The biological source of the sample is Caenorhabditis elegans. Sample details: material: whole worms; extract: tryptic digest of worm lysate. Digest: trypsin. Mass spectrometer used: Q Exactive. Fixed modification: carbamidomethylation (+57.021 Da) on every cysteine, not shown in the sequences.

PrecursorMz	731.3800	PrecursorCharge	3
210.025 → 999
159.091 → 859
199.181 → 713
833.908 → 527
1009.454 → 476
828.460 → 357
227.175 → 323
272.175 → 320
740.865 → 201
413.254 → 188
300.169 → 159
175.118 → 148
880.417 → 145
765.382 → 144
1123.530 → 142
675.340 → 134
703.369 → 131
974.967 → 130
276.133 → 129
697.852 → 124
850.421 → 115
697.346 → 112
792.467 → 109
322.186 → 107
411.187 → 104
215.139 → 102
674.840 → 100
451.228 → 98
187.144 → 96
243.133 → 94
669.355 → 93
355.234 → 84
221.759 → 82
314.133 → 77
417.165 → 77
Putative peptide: IIWLWSGTLIEDGKEEFR [near certain, 99%]
Theoretical neutral mass: 2191.1314 Da
Share of listed intensity explained: 65%
Cleavages seen: 11 of 17
Protein: Mesocentin (dig-1, Q09165)
Residues: 715-732
Order not shown by the fragments: G7-I10, G13-E15
Annotation: 175.118 -> y1; 322.186 -> y2; 451.228 -> y3; 765.382 -> y6; 880.417 -> y7; 1009.454 -> y8; 697.346 -> y12²⁺; 740.865 -> y13²⁺; 833.908 -> y14²⁺; 227.175 -> b2; 413.254 -> b3; 974.967 -> y16-NH3²⁺; 199.181 -> a2; 187.144 -> int TL-CO; 215.139 -> int TL; 243.133 -> int IE; 272.175 -> int IW-CO; 300.169 -> int IW; 159.091 -> W immonium; 697.852 -> y12²⁺ M+1